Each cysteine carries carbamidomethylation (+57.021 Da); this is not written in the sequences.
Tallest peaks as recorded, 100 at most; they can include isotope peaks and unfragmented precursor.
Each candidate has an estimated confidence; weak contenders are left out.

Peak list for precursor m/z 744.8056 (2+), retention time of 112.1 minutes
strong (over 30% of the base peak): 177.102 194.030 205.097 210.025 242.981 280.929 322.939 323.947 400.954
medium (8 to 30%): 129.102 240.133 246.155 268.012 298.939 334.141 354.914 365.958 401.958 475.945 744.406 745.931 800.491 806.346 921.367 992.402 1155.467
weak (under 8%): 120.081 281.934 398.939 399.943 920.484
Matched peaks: 246.155 is y2+, 806.346 is y7+, 921.367 is y8+, 992.402 is y9+, 1155.467 is y10+, 205.097 is b2+, 334.141 is b3+, 177.102 is a2+, 120.081 is Imm-F
Possible peptides:
* GFEYADCAVDDAR (confidence 0.99)
Monoisotopic mass: 1487.5987 Da
Error: -1.4 ppm
Cleavages seen: 6 of 12
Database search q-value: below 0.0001
Organism: Pseudomonas putida
Order not shown by the fragments: G1-F2, C7-D11, A12-R13

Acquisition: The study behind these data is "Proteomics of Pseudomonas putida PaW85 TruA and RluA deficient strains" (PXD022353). Species: Pseudomonas putida KT2440. Sample conditions: strain: PaW85 (KT2440 isogenic); material: whole cells; genotype: wild type; medium: M9 glucose + casamino acids; time: mid-log phase. The digestion used trypsin. Data were collected on LTQ Orbitrap XL.